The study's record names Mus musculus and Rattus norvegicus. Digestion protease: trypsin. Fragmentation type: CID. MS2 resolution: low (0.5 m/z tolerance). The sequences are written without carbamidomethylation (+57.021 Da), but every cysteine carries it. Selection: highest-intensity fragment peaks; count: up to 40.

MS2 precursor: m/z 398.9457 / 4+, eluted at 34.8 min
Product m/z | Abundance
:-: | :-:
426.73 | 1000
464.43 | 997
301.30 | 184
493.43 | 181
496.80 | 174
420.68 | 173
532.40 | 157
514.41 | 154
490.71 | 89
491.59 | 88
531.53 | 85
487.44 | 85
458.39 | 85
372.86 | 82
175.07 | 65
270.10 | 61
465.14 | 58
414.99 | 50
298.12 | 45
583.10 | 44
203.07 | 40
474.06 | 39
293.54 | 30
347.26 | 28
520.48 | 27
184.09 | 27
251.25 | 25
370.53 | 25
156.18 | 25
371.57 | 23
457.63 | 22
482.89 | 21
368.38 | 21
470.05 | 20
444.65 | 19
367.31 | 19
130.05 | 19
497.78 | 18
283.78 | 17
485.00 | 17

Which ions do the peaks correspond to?
301.30 -> y5^2, 514.41 -> y9^2, 426.73 -> y11^3, 464.43 -> y12^3, 493.43 -> y13^3, 203.07 -> b2, 496.80 -> b9^2, 298.12 -> b3-H2O

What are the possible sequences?
1) DSLLHSSDHPLSER | near certain, 99%